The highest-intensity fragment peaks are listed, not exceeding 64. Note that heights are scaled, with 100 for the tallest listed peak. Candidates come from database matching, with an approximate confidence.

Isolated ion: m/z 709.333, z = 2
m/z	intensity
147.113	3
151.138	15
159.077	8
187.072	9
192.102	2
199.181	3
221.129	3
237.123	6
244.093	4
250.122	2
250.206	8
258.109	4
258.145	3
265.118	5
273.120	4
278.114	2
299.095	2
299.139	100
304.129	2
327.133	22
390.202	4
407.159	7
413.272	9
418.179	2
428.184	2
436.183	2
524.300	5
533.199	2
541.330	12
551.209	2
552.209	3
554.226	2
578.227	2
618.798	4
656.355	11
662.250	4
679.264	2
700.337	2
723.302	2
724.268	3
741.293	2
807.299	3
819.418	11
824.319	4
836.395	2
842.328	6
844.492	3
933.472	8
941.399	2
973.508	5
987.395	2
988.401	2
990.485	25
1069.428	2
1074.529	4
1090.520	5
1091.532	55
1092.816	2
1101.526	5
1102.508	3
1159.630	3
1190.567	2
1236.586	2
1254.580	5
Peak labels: {"y1 +K(+4)": 151.138, "y2 +V": 250.206, "y3 +Y": 413.272, "y4 +Q": 541.330, "y5 +D": 656.355, "y6 +Y": 819.418, "y7 +N": 933.472, "y8 +G": 990.485, "y9 +T": 1091.532, "y10 +Y": 1254.580, "b2 +YY": 327.133, "b3 +T": 428.184, "y4-NH3": 524.300, "y10-H2O": 1236.586, "y10-H2O++": 618.798, "b8-H2O": 987.395, "a2": 299.139, "parent-H2O++": 700.337, "internal-TG": 159.077, "internal-YT-CO": 237.123, "internal-DQ": 244.093, "internal-YT": 265.118, "internal-TGN": 273.120, "internal-NY": 278.114, "internal-YDQ": 407.159, "internal-YTGN": 436.183, "b8-H2O isotope": 988.401}
Ranking:
1. YYTGNYDQYVK(+4) | almost certain
Chemical formula: C66H84[2H]4N14O21; Monoisotopic mass: 1416.6500 Da; Intensity explained: 74%; Cleavages seen: 10 of 10; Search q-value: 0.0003; Neutral mass: 1416.651 Da; Residues whose order the peaks leave open: none

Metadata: The sample originates from Homo sapiens. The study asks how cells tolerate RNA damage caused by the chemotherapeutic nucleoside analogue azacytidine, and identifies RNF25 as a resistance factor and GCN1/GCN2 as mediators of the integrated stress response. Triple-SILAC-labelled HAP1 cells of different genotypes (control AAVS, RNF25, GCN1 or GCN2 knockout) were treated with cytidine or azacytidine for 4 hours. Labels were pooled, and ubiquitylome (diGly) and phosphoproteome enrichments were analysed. Conditions of this sample: strain: HAP1; material: cells; dose: 5 µM; time: 4 hours; extract: diGly (ubiquitin remnant) peptide enrichment. Proteolysis was carried out with trypsin. Instrument and fragmentation method: Q Exactive Plus, HCD.